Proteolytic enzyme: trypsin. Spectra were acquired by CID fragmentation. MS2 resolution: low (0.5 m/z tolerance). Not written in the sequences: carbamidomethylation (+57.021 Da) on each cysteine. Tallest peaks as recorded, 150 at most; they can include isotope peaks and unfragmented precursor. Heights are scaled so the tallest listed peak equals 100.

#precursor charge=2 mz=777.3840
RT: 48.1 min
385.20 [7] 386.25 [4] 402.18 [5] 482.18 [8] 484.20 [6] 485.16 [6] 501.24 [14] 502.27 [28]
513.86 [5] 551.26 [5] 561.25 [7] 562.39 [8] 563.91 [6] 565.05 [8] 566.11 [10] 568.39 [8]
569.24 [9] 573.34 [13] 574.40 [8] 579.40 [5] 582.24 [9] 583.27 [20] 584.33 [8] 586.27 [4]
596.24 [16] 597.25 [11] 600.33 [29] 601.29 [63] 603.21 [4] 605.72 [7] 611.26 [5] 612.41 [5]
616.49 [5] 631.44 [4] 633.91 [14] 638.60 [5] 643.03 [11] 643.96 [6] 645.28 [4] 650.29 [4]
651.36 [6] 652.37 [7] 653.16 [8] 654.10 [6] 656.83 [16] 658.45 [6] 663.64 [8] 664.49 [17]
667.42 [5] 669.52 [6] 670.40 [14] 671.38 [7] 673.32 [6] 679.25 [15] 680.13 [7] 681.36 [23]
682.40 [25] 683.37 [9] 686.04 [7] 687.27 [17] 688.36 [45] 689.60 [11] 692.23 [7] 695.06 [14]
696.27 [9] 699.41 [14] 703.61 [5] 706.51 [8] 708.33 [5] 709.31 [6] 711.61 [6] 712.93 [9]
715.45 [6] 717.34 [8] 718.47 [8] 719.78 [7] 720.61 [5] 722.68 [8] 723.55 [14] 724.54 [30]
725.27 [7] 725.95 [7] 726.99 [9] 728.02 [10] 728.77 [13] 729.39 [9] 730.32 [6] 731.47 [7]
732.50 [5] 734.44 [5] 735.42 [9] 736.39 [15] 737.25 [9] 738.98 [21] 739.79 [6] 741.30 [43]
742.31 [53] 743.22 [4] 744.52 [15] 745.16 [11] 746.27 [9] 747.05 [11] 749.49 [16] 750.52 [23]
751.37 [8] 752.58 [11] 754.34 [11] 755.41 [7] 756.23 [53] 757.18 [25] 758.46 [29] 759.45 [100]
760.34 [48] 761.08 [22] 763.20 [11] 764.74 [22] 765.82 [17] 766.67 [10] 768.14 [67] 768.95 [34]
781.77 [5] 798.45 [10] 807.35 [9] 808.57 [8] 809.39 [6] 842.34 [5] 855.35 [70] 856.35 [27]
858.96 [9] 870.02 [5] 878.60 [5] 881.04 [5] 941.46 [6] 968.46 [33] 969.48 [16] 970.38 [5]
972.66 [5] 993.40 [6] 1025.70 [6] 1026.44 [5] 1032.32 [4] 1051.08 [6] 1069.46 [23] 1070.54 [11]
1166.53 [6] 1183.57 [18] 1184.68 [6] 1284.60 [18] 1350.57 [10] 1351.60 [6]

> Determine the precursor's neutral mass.
Subtract 1.00728 from the m/z and multiply the result by 2: 1552.753 Da.

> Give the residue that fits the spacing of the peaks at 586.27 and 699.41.
A residue mass of 113.08, that of leucine or isoleucine (L/I), matches the observed gap of 113.14.

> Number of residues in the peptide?
The peptide is 14 residues long.

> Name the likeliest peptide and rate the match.
LGVTNTIVCNYDGK [99%]

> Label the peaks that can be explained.
y4 (482.18); y5 (596.24); y6 (756.23); y7 (855.35); y8 (968.46); y9 (1069.46); y10 (1183.57); y11 (1284.60); y11++ (643.03); b6 (586.27); b7 (699.41); b8 (798.45); b12 (1350.57); y10-NH3 (1166.53); b6-H2O (568.39); b6-NH3 (569.24); b7-H2O (681.36); b7-NH3 (682.40); b9-NH3 (941.46); parent-H2O++ (768.14); b7-NH3 M+1 (683.37); y6 M+1 (757.18); y7 M+1 (856.35); y8 M+1 (969.48); y9 M+1 (1070.54); y10 M+1 (1184.68); b12 M+1 (1351.60)

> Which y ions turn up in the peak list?
y4, y5, y6, y7, y8, y9, y10 and y11.

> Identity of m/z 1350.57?
At m/z 1350.57: b12, corresponding to the first 12 residues (LGVTNTIVCNYD), charge 1+.

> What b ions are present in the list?
b6, b7, b8 and b12.

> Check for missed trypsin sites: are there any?
No missed cleavages.